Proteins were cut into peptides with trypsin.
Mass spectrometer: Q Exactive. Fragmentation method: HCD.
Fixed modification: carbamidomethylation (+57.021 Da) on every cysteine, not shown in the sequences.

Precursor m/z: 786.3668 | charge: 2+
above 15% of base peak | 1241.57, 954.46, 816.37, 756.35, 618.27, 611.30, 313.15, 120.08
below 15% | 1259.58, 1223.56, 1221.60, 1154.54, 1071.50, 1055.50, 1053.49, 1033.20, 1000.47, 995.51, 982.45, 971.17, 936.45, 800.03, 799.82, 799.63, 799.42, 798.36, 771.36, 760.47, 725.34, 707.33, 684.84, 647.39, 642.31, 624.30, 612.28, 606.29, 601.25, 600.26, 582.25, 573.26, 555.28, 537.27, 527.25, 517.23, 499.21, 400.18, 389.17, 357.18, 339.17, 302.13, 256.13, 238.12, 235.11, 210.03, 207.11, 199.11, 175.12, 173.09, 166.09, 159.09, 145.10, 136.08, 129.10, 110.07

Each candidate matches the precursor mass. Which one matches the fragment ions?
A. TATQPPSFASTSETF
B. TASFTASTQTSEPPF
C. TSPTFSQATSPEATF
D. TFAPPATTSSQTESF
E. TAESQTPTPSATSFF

It is E, TAESQTPTPSATSFF. The b and y ions that match come to 2 for A, 2 for B, 1 for C, 1 for D and 15 for E.

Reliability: 0.99
Peak annotations:
120.08 → immonium F
145.10 → a2
166.09 → y1
173.09 → b2
199.11 → int(TP)
207.11 → int(SF-CO)
235.11 → int(SF)
238.12 → int(PSA-H2O)
256.13 → int(PSA)
302.13 → b3
313.15 → y2
357.18 → int(TPSA)
389.17 → b4
400.18 → y3
499.21 → b5-H2O
517.23 → b5
555.28 → int(PTPSAT)
600.26 → b6-H2O
601.25 → b6-NH3
618.27 → b6
756.35 → y7
798.36 → b8-H2O
816.37 → b8
936.45 → y9-H2O
954.46 → y9
982.45 → b10-H2O
1000.47 → b10
1053.49 → b11-H2O
1055.50 → y10
1071.50 → b11
1154.54 → b12-H2O
1241.57 → b13-H2O
1259.58 → b13